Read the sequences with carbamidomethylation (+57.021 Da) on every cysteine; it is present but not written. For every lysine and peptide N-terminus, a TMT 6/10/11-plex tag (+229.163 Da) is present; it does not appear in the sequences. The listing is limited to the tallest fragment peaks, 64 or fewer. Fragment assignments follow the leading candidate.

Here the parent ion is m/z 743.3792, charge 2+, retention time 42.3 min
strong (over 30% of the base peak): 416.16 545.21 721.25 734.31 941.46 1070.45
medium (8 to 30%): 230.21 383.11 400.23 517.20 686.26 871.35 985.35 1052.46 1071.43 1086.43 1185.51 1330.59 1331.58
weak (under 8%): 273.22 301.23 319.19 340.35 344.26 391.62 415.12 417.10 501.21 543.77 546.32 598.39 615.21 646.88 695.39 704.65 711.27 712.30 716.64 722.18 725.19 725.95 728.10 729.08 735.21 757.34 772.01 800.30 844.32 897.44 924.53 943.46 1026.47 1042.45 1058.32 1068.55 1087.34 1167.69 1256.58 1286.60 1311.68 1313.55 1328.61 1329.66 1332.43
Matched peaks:
y4+: 400.23
y5+: 501.21
y6+: 615.21
y7+: 686.26
y8+: 757.34
y9+: 844.32
y10+: 941.46
y11+: 1070.45
y12+: 1185.51
b1+: 301.23
b2+: 416.16
b3+: 545.21
b6+: 800.30
b7+: 871.35
b8+: 985.35
b9+: 1086.43
b12+: 1311.68
y4-NH3+: 383.11
y11-H2O+: 1052.46
b5-H2O+: 711.27
b5-NH3+: 712.30
b9-H2O+: 1068.55
a1+: 273.22
a3+: 517.20
prec-H2O++: 734.31
b2+ iso1: 417.10
b3+ iso1: 546.32
y11+ iso1: 1071.43
b9+ iso1: 1087.34
Proposed peptide: ADEPSAANTPGAR (0.99)
PTMs: only the fixed ones | Molecular formula: C58[13C]4H101N18[15N]O23 | Source protein: HECT E3 ubiquitin ligase (PAPYR_1323, A0ABQ8UTH5) | Organism: Paratrimastix pyriformis | Neutral mass: 1484.744 Da | Residues the ladder does not order: P10-A12

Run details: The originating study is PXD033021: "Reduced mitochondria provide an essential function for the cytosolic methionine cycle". Origin (species): Paratrimastix pyriformis. Recorded for this sample: material: cells; tmt channels: differential centrifugation subcellular fractions (LOPIT). Proteins were proteolysed with trypsin. Acquisition: CID on Orbitrap Fusion. Fragments were measured at unit resolution, so match them within 0.5 m/z.